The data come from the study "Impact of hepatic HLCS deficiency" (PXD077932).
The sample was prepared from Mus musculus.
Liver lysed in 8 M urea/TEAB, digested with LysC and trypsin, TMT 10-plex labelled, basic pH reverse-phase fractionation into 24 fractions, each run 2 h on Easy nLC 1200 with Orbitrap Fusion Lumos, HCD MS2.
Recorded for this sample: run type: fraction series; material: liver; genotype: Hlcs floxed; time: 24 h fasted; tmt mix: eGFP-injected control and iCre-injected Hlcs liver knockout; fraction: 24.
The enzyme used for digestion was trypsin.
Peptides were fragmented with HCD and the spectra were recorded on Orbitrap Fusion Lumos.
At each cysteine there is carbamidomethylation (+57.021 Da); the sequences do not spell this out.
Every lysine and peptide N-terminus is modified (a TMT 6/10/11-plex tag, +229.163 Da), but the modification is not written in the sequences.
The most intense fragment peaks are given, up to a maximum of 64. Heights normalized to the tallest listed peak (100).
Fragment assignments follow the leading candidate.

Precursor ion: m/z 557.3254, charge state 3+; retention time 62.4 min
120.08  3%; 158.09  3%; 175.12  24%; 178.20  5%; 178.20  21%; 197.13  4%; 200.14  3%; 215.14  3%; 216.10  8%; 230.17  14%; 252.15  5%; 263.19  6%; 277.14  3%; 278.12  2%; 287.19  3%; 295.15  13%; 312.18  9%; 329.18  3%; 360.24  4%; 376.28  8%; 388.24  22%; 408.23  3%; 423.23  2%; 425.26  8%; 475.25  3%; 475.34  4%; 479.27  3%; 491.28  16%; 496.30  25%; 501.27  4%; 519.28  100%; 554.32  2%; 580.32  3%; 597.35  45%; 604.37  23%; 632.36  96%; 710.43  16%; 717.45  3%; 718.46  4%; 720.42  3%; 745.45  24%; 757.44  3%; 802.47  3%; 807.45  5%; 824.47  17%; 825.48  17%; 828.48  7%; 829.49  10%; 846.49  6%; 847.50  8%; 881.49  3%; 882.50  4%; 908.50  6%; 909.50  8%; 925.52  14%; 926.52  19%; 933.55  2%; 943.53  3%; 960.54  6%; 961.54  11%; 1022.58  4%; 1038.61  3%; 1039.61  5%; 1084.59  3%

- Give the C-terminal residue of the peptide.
  Arginine, written R.

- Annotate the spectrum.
    175.12 y(1) +R
  312.18 y(2) +H
  425.26 y(3) +L
  496.30 y(4) +A
  597.35 y(5) +T
  710.43 y(6) +L
  824.47 y(7) +N
  925.52 y(8) +T
  1038.61 y(9) +L
  287.19 b(1) +G
  388.24 b(2) +T
  519.28 b(3) +M
  632.36 b(4) +I
  745.45 b(5) +L
  846.49 b(6) +T
  960.54 b(7) +N
  158.09 y(1)-NH3
  295.15 y(2)-NH3
  408.23 y(3)-NH3
  479.27 y(4)-NH3
  580.32 y(5)-NH3
  807.45 y(7)-NH3
  908.50 y(8)-NH3
  501.27 b(3)-H2O
  828.48 b(6)-H2O
  360.24 a(2)
  491.28 a(3)
  604.37 a(4)
  717.45 a(5)
  197.13 internal LT-H2O
  215.14 internal LT
  216.10 internal TN
  329.18 internal LTN
  423.23 internal TALH
  230.17 intact tag
  825.48 y(7) isotope

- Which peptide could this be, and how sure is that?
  {"GTMILTNLTALHR": "99%"}

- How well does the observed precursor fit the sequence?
  Error -0.3 ppm vs. calculated m/z 557.3255.

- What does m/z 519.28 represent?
  The signal at m/z 519.28 corresponds to b(3), namely the first 3 residues (GTM), charge 1+.

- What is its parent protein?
  Cytochrome P450 2J5 (Cyp2j5, O54749), residues 397 to 409.

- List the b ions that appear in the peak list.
  b1, b2, b3, b4, b5, b6 and b7.